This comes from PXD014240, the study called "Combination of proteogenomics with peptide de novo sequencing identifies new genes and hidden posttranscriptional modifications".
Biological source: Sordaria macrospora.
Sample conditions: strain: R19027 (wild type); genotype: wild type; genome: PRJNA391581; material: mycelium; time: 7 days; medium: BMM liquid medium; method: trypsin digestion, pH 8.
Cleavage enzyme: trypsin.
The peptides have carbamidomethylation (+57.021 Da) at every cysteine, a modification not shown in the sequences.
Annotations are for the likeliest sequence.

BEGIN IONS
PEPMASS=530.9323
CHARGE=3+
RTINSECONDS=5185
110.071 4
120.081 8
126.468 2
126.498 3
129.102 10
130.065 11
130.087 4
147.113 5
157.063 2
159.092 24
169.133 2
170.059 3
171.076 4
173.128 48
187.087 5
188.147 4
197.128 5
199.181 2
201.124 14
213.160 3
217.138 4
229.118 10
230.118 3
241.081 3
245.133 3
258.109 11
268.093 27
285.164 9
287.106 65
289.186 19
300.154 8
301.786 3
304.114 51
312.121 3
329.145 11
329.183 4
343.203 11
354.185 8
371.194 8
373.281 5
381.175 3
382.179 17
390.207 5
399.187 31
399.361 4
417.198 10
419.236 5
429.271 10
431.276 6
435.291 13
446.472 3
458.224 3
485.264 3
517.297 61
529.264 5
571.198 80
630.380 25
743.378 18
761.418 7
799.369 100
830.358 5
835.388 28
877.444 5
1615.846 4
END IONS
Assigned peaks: 147.113: y(1) +K, 289.186: y(3) +AA, 517.297: y(5) +VE, 630.380: y(6) +I, 761.418: y(7) +M, 201.124: b(2) +SI, 329.183: b(3) +Q, 458.224: b(4) +E, 529.264: b(5) +A, 830.358: b(7) +WD, 129.102: y(1)-H2O, 130.087: y(1)-NH3, 743.378: y(13)-H2O++, 173.128: a(2), 300.154: int(VEA), 329.145: int(QEA), 371.194: int(IQE), 159.092: imm(W)
Best match: SIQEAWDMIVEAAK (99%)
Modified residues: none
Monoisotopic mass: 1589.7759 Da
Matched intensity: 32%
Bond coverage: 9 of 13
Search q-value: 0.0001